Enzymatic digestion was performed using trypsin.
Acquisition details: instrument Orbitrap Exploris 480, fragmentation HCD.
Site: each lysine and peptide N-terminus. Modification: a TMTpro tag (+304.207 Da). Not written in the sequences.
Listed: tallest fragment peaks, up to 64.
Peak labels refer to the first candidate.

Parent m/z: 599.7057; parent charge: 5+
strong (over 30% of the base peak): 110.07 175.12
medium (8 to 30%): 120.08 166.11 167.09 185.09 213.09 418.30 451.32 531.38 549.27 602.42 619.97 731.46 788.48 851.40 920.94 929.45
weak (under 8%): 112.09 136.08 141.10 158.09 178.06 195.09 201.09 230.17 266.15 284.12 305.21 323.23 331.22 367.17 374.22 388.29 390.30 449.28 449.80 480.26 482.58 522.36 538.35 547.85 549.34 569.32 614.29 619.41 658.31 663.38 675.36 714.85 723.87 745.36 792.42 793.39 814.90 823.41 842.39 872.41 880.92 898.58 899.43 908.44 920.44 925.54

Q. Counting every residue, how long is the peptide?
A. 23 residues long.

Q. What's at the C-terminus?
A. Arginine (R)

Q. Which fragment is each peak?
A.
| m/z | ion |
|---|---|
| 175.12 | y1 +R |
| 331.22 | y2 +R |
| 166.11 | y2²⁺ |
| 266.15 | y4²⁺ +AE |
| 482.58 | y11³⁺ |
| 823.41 | y13²⁺ +AE |
| 549.27 | y13³⁺ |
| 880.92 | y14²⁺ +D |
| 929.45 | y15²⁺ +P |
| 619.97 | y15³⁺ |
| 658.31 | y16³⁺ +D |
| 418.30 | b1 +L |
| 531.38 | b2 +L |
| 602.42 | b3 +A |
| 731.46 | b4 +E |
| 788.48 | b5 +G |
| 925.54 | b6 +H |
| 569.32 | b8²⁺ +PD |
| 675.36 | b10²⁺ +PD |
| 158.09 | y1-NH3 |
| 899.43 | y7-H2O |
| 714.85 | y11-NH3²⁺ |
| 814.90 | y13-NH3²⁺ |
| 872.41 | y14-NH3²⁺ |
| 920.44 | y15-H2O²⁺ |
| 920.94 | y15-NH3²⁺ |
| 390.30 | a1 |
| 167.09 | GH-CO internal |
| 185.09 | PD-CO internal |
| 195.09 | GH internal |
| 201.09 | AE internal |
| 213.09 | PD internal |
| 284.12 | PDA internal |
| 110.07 | imm H |
| 112.09 | imm R-NH3 |
| 305.21 | intact tag |

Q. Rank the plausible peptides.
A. LLAEGHPDPDAELQRMEQEAERR (very high, 99%)

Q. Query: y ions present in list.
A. y1, y2, y4, y11, y13, y14, y15 and y16.

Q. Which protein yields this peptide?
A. RNA-binding protein 25 (RBM25, P49756), residues 550 to 572.